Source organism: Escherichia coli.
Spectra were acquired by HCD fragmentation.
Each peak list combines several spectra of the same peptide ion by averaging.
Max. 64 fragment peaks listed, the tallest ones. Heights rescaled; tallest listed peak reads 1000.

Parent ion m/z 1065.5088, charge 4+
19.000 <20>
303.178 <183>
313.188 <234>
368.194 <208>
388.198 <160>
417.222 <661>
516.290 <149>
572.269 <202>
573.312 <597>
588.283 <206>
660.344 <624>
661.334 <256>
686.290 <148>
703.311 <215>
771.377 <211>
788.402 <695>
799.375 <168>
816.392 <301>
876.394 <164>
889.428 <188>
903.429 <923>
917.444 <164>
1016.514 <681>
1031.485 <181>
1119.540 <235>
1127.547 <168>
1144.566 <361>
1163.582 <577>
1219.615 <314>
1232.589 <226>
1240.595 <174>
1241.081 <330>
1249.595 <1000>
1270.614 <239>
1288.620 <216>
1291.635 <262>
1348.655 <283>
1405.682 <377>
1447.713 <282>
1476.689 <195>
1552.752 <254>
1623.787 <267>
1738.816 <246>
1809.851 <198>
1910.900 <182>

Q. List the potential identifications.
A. NASLGEMITNLSGMGVSVPNGFATTADAFNQFLDQSGVNQR
Estimated confidence: firm

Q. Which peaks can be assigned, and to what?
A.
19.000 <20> ?
303.178 <183> y2
313.188 <234> ?
368.194 <208> b4-H2O
388.198 <160> ?
417.222 <661> y3
516.290 <149> y4
572.269 <202> b6
573.312 <597> y5
588.283 <206> internal PNGFAT
660.344 <624> y6
661.334 <256> ?
686.290 <148> ?
703.311 <215> b7
771.377 <211> y7-NH3
788.402 <695> y7
799.375 <168> ?
816.392 <301> b8
876.394 <164> ?
889.428 <188> ?
903.429 <923> y8
917.444 <164> b9
1016.514 <681> y9
1031.485 <181> b10
1119.540 <235> ?
1127.547 <168> b11-NH3
1144.566 <361> b11
1163.582 <577> y10
1219.615 <314> ?
1232.589 <226> ?
1240.595 <174> y23-H2O 2+
1241.081 <330> y23-NH3 2+
1249.595 <1000> y23 2+
1270.614 <239> b13-H2O
1288.620 <216> b13
1291.635 <262> y11
1348.655 <283> ?
1405.682 <377> y12
1447.713 <282> ?
1476.689 <195> b15
1552.752 <254> y13
1623.787 <267> y14
1738.816 <246> y15
1809.851 <198> y16
1910.900 <182> y17

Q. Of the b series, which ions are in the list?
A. b6, b7, b8, b9, b10, b11, b13 and b15.

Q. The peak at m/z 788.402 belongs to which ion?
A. It is y7 at m/z 788.402: the last 7 residues (QSGVNQR), charge 1+.

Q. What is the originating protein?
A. Phosphoenolpyruvate synthase (ppsA, P23538), residues 28 to 68.